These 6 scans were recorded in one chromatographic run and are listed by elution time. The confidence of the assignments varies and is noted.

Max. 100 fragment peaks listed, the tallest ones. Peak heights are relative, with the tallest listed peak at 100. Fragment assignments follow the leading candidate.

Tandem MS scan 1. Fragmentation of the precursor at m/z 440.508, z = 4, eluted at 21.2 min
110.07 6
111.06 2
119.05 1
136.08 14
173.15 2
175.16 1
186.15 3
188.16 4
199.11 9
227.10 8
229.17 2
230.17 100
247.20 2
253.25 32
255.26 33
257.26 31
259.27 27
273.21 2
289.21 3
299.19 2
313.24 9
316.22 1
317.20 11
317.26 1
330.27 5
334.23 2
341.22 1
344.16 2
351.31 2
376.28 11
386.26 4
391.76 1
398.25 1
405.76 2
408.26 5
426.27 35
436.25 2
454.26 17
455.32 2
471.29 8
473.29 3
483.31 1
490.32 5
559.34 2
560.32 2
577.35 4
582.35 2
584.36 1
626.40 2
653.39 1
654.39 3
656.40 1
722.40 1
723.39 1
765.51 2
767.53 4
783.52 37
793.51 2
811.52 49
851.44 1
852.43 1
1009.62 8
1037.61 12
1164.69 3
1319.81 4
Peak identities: 376.28 is y1, 490.32 is y2, 577.35 is y3, 851.44 is y5, 317.20 is b1, 454.26 is b2, 811.52 is b3, 473.29 is y2-NH3, 559.34 is y3-H2O, 560.32 is y3-NH3, 722.40 is y4-H2O, 723.39 is y4-NH3, 793.51 is b3-H2O, 289.21 is a1, 426.27 is a2, 783.52 is a3, 436.25 is parent-NH3^4+, 110.07 is imm. H, 136.08 is imm. Y, 230.17 is intact tag
Best match: (tmt)-SHK(tmt)PE(-h2o)YSNK(tmt)
Conf.: 35%
Runners-up: (tmt)-SHK(tmt)PEYS(-h2o)NK(tmt) (15%); something else (50%)
The site of the modification is ambiguous.

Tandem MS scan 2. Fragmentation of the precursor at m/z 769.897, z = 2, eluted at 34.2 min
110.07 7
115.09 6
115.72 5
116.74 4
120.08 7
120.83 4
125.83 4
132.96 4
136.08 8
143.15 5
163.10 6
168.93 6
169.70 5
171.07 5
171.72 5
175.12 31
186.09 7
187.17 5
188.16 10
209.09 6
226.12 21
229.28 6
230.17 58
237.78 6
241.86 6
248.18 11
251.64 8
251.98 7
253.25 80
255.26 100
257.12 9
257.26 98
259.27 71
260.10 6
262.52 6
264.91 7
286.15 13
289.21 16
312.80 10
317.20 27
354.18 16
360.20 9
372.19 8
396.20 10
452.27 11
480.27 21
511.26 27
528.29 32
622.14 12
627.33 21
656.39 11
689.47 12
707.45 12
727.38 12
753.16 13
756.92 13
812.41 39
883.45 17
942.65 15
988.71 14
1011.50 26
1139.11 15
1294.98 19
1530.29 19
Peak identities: 175.12 is y1, 528.29 is y4, 727.38 is y6, 317.20 is b1, 480.27 is b2, 627.33 is b3, 812.41 is b5, 883.45 is b6, 1011.50 is b7, 286.15 is y2-NH3, 511.26 is y4-NH3, 289.21 is a1, 452.27 is a2, 257.12 is internal ANA, 354.18 is internal QPQ, 120.08 is imm. F, 136.08 is imm. Y, 230.17 is intact tag
Best match: (tmt)-SYFANAQPQQR
Conf.: 99%

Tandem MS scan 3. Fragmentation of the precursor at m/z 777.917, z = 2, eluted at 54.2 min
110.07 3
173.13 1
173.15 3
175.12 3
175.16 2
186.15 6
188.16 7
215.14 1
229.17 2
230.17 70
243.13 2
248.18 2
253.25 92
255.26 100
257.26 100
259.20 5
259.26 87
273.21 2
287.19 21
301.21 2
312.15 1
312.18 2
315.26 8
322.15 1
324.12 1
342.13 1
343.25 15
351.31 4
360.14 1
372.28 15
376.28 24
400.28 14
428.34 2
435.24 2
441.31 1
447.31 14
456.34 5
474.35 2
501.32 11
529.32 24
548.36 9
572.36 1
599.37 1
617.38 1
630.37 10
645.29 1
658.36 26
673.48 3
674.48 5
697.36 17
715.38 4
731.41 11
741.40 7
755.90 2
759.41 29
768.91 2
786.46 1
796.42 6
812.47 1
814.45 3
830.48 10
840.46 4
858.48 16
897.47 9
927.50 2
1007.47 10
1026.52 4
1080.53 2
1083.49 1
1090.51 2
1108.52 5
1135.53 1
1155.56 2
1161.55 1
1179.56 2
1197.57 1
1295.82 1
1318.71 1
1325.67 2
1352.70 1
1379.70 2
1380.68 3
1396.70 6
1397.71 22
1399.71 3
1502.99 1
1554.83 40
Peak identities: 376.28 is y1, 447.31 is y2, 548.36 is y3, 697.36 is y4, 796.42 is y5, 897.47 is y6, 1026.52 is y7, 1155.56 is y8, 287.19 is b1, 400.28 is b2, 529.32 is b3, 658.36 is b4, 759.41 is b5, 858.48 is b6, 1007.47 is b7, 1108.52 is b8, 1179.56 is b9, 741.40 is b5-H2O, 840.46 is b6-H2O, 1090.51 is b8-H2O, 1161.55 is b9-H2O, 259.20 is a1, 372.28 is a2, 501.32 is a3, 630.37 is a4, 731.41 is a5, 830.48 is a6, 1080.53 is a8, 768.91 is parent-H2O^2+, 1554.83 is parent, 342.13 is internal EET-H2O, 360.14 is internal EET, 230.17 is intact tag
Best match: [+229.1629]-GLEETVC[+45.9877]TAK[+229.1629]
Conf.: 90%

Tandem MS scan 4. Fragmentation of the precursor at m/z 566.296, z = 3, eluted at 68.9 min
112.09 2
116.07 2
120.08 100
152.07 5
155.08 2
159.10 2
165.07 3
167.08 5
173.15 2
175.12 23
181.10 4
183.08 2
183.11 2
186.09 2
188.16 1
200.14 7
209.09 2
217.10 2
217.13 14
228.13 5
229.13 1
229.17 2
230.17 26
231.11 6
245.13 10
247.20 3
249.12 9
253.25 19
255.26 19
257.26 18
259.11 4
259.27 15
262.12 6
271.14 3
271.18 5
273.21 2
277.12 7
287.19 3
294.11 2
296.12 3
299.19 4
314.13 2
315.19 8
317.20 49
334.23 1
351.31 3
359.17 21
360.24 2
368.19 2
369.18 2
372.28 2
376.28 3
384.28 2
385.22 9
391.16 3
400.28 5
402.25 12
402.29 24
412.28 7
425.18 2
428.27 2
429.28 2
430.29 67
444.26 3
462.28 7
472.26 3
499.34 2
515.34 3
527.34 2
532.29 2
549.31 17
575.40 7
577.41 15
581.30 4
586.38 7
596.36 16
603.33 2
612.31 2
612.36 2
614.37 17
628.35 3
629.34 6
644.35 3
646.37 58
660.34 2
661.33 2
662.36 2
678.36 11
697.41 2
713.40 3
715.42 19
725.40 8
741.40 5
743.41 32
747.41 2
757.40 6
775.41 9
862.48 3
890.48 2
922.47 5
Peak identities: none made
Best match: not identified

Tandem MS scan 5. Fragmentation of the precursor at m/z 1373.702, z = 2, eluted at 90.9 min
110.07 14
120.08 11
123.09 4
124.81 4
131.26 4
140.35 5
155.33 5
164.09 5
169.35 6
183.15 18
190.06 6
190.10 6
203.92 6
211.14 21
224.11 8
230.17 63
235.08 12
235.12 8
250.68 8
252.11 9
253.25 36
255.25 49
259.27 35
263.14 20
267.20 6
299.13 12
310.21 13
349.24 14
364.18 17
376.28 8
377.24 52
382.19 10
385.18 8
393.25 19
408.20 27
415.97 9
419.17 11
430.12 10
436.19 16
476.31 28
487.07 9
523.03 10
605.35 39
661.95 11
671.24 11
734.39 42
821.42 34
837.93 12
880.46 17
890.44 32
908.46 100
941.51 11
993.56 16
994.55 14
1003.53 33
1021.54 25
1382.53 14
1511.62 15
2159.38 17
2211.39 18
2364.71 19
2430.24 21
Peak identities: 263.14 is y2, 377.24 is b1, 476.31 is b2, 605.35 is b3, 734.39 is b4, 821.42 is b5, 908.46 is b6, 1021.54 is b7, 382.19 is y3-H2O, 890.44 is b6-H2O, 1003.53 is b7-H2O, 349.24 is a1, 880.46 is a6, 299.13 is internal PSN, 310.21 is internal PLV, 436.19 is internal PSNH, 110.07 is imm. H, 120.08 is imm. F, 230.17 is intact tag
Best match: (tmt)-FVEESSIPLVTIFNNEPSNHPF
Conf.: 90%

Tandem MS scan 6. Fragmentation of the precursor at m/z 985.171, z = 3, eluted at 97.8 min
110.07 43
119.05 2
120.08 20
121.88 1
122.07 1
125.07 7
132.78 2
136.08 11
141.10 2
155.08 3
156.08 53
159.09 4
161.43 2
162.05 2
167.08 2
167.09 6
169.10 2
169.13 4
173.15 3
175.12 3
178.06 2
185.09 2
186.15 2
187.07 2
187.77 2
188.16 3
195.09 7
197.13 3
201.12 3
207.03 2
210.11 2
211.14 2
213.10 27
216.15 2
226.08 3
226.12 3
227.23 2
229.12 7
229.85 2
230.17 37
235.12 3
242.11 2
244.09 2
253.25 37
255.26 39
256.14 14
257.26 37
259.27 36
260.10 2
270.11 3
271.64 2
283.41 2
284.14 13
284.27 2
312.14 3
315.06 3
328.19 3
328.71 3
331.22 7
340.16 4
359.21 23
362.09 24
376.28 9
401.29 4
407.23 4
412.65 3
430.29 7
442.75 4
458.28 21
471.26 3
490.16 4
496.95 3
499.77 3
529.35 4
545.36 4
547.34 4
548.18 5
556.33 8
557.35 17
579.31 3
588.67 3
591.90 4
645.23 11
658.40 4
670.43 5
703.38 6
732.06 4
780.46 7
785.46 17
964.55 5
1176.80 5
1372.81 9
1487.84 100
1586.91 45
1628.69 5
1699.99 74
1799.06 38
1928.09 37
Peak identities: 156.08 is y1, 213.10 is y2, 362.09 is y3, 548.18 is y4, 645.23 is y5, 359.21 is b1, 458.28 is b2, 557.35 is b3, 670.43 is b4, 785.46 is b5, 1372.81 is b8, 1487.84 is b9, 1586.91 is b10, 1699.99 is b11, 1799.06 is b12, 1928.09 is b13, 964.55 is b13^2+, 195.09 is y2-H2O, 331.22 is a1, 430.29 is a2, 529.35 is a3, 141.10 is internal AP-CO, 169.10 is internal AP, 201.12 is internal LD-CO, 207.03 is internal C[+45.9877]G, 229.12 is internal LD, 256.14 is internal PW-CO, 284.14 is internal PW, 328.19 is internal VLD, 490.16 is internal PWC[+45.9877]G, 703.38 is internal DETK[+229.1629], 110.07 is imm. H, 120.08 is imm. F, 136.08 is imm. Y, 159.09 is imm. W, 230.17 is intact tag
Best match: [+229.1629]-EVVLDETK[+229.1629]DVLVEFYAPWC[+45.9877]GH
Conf.: 90%

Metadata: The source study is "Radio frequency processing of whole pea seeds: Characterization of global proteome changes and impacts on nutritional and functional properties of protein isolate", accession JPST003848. The sample was sourced from Lathyrus oleraceus subsp. oleraceus. Sample details: material: seed protein isolate. Peptides were produced with trypsin as the protease. Instrument | Q Exactive.